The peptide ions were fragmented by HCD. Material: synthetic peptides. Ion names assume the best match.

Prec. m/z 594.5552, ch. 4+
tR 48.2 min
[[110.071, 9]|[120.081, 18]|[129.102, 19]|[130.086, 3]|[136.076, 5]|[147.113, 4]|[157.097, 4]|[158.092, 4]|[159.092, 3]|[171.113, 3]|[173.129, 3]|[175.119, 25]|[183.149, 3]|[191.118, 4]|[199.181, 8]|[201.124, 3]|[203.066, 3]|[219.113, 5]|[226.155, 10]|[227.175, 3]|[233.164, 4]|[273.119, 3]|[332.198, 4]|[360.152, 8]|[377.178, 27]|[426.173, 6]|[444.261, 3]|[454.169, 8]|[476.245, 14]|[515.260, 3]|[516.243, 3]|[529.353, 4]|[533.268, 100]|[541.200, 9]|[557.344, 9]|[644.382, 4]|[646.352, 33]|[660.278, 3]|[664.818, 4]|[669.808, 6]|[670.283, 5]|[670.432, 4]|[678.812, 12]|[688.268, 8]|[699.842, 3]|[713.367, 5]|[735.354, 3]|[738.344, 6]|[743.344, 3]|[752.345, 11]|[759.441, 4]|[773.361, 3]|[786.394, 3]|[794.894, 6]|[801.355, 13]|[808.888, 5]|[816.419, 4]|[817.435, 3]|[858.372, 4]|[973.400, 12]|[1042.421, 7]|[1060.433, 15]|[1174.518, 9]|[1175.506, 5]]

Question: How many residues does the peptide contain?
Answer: It has 22 residues.

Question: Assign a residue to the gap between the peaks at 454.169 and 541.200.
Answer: For a gap of 87.031, the match is serine (S), with residue mass 87.032.

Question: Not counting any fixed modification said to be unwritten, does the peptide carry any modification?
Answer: None.

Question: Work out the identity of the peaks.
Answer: y1 +R 175.119 | y3 +SD 377.178 | y4 +V 476.245 | y5 +G 533.268 | y6 +L 646.352 | y7 +L 759.441 | b2 +SD 203.066 | b4 +NH 454.169 | b5 +S 541.200 | b6 +F 688.268 | b7 +L 801.355 | b8 +G 858.372 | b9 +D 973.400 | b10 +S 1060.433 | b13++ +PKA 678.812 | b14++ +F 752.345 | b15++ +I 808.888 | y1-NH3 158.092 | y2-NH3 273.119 | y3-NH3 360.152 | y5-H2O 515.260 | y5-NH3 516.243 | b10-H2O 1042.421 | b13-H2O++ 669.808 | b14-H2O++ 743.344 | a4 426.173 | a6 660.278 | a7 773.361 | int. GV-CO 129.102 | int. GV 157.097 | int. LG 171.113 | int. AF-CO 191.118 | int. IL-CO 199.181 | int. AF 219.113 | int. PK 226.155 | int. IL 227.175 | int. AFI 332.198 | int. PKAF 444.261 | int. PKAFI 557.344 | int. PKAFIL 670.432 | imm H 110.071 | imm F 120.081

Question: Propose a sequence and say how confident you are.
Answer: SDNHSFLGDSPKAFILLGVSDR
How sure: 99%
Next best: n/a

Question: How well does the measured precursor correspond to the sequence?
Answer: The m/z calculates to 594.5552, so the error is 0.0 ppm.

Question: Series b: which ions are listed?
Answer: b2, b4, b5, b6, b7, b8, b9, b10, b13, b14 and b15.